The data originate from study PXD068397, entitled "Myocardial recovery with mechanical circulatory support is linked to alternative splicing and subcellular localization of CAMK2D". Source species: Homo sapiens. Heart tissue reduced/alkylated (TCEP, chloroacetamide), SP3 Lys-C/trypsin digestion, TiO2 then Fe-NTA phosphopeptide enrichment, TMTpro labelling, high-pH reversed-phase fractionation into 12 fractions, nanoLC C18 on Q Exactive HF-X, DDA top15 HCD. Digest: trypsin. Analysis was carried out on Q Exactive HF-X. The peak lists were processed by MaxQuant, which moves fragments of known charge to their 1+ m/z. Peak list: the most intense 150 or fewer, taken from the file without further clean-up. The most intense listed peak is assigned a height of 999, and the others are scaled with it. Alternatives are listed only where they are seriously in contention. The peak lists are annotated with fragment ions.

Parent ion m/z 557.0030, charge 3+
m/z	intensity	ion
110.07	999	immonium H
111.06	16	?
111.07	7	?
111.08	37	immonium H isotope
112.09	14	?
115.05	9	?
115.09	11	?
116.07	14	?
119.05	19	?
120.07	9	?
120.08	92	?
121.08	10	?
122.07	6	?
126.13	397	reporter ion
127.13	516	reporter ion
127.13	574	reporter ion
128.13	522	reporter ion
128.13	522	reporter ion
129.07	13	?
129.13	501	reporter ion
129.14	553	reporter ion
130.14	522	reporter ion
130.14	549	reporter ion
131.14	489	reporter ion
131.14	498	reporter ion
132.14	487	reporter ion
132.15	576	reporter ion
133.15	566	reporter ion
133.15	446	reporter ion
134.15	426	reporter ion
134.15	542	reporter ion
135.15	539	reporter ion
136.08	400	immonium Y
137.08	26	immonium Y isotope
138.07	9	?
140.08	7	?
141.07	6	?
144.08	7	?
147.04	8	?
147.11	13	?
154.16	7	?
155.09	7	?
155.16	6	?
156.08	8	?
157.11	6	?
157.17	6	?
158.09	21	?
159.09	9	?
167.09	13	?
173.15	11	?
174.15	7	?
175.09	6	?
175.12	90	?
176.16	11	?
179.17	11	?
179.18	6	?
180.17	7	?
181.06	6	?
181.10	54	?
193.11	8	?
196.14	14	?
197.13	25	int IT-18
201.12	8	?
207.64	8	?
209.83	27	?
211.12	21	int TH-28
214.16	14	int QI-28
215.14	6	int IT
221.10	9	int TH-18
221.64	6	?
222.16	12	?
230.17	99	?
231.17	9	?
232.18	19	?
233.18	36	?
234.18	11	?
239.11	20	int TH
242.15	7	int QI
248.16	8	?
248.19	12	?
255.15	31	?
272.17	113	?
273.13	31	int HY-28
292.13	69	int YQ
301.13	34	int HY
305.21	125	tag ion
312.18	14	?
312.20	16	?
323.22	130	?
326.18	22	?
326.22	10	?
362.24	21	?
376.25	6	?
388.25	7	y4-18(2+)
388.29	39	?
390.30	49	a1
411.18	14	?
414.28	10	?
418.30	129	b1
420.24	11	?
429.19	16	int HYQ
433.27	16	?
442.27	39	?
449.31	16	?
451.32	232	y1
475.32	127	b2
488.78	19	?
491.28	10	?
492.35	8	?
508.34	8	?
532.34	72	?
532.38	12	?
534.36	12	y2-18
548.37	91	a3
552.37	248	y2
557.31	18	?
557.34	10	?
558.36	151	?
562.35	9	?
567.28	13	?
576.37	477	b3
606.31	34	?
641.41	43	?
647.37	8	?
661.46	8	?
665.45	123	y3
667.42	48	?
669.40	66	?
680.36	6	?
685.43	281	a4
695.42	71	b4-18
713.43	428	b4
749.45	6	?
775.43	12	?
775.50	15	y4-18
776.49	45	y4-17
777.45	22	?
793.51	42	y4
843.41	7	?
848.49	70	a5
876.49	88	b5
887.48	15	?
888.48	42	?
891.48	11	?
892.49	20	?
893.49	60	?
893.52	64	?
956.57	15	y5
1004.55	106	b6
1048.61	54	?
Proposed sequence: [+304.2071]-LGTHYQITK[+304.2071]
P(correct): 99%
Modifications: a TMTpro tag on the N-terminus and a TMTpro tag on K9 | Molecular formula: C64[13C]14H127N15[15N]4O20 | Error: +0.9 ppm | Bonds covered: 8 of 8 | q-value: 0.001 | Organism: Homo sapiens | Precursor neutral mass: 1667.987 Da